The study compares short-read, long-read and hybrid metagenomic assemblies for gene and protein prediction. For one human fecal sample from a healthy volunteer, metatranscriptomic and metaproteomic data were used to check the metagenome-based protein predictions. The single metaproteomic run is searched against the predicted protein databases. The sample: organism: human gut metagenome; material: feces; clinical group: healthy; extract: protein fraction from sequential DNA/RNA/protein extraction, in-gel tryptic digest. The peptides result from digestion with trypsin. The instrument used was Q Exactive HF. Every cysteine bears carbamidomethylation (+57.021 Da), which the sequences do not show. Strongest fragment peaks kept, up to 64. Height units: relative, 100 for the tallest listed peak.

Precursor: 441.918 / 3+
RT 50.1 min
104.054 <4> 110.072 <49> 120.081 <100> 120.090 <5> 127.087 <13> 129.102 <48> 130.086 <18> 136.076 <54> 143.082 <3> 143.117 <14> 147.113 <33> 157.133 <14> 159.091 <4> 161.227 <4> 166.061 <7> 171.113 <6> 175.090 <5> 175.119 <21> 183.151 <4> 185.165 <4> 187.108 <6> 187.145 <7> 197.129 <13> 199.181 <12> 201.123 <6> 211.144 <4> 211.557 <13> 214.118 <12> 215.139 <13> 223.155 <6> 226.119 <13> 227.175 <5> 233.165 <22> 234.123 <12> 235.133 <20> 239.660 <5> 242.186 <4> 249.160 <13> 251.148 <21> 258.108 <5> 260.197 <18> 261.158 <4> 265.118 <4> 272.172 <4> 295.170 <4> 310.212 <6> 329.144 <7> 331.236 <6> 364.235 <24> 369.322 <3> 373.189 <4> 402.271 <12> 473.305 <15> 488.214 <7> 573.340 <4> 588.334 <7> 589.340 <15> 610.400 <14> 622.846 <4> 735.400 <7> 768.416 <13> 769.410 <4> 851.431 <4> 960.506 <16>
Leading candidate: LLHPQFDAAALK
Match confidence: 0.99
Mods: none | Elemental formula: C62H98N16O16 | Calculated monoisotopic mass: 1322.7347 Da | Matched intensity: 57% | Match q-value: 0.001 | Observed mass: 1322.732 Da | Specificity: one end was not made by the enzyme | Order not shown by the fragments: P4-Q5
Ions assigned:
147.113: y1
260.197: y2
331.236: y3
402.271: y4
473.305: y5
588.334: y6
735.400: y7
960.506: y9
227.175: b2
364.235: b3
589.340: b5
851.431: b7
129.102: y1-18
130.086: y1-17
242.186: y2-18
199.181: a2
143.082: int AA
214.118: int AAA
223.155: int LH-28
226.119: int PQ
251.148: int LH
258.108: int DAA
329.144: int DAAA
373.189: int PQF
488.214: int PQFD
110.072: immonium H
120.081: immonium F